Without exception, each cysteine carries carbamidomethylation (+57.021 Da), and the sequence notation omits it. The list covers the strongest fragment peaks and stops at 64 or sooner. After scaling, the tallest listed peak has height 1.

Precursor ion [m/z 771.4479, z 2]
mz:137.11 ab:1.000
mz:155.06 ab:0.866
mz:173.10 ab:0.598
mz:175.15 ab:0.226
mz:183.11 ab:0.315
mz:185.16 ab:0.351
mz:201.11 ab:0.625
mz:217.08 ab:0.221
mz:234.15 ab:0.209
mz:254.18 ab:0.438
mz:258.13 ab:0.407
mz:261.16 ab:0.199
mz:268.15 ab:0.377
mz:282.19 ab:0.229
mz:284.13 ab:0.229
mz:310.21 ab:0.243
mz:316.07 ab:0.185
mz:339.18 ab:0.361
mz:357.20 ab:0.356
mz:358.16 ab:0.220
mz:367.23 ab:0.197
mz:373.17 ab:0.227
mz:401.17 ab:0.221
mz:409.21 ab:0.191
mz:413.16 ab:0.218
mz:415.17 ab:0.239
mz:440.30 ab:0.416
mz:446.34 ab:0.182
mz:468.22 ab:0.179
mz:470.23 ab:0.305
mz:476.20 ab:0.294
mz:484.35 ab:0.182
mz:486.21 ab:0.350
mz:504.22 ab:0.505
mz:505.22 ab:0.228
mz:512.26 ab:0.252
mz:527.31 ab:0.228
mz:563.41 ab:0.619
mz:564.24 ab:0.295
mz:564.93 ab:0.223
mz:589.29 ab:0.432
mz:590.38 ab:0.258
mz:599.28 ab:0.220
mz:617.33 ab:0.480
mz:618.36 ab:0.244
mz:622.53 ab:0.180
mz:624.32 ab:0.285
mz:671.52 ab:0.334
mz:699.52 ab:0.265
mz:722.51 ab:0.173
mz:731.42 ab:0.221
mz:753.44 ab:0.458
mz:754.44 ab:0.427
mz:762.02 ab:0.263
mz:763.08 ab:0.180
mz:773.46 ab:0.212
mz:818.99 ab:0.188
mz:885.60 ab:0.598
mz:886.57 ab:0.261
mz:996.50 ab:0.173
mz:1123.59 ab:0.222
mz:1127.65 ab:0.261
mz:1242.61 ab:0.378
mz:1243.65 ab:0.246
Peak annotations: 155.06 = y1 +K(+8); 254.18 = y2 +V; 367.23 = y3 +L; 563.41 = y5 +PV; 699.52 = y6 +K(+8); 885.60 = y8 +GE; 1127.65 = y10 +NQ; 1242.61 = y11 +D; 671.52 = y12++ +V; 201.11 = b2 +VT; 415.17 = b4 +VD; 137.11 = y1-H2O; 183.11 = b2-H2O; 282.19 = b3-H2O; 512.26 = b5-NH3; 173.10 = a2; 564.24 = y5 M+1; 886.57 = y8 M+1; 1243.65 = y11 M+1
ID: VTVDNQGEK(+8)PVLVK(+8), very high
Mods: a heavy SILAC label on K9 and a heavy SILAC label on K14
Molecular formula: C55[13C]12H116N14[15N]4O22
Mass error: +1.1 ppm
Explained intensity: 40%
Bond coverage: 9 of 13
Protein match: Pogo transposable element with KRAB domain (POGK, Q9P215)
Order not shown by the fragments: V1-T2, N5-Q6, G7-E8, P10-V11

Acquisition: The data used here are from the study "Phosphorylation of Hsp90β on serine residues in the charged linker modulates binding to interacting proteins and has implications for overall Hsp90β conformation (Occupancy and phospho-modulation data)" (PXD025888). The sample was obtained from Homo sapiens. MS used: Orbitrap Fusion. Fragment m/z values are accurate only to about 0.5.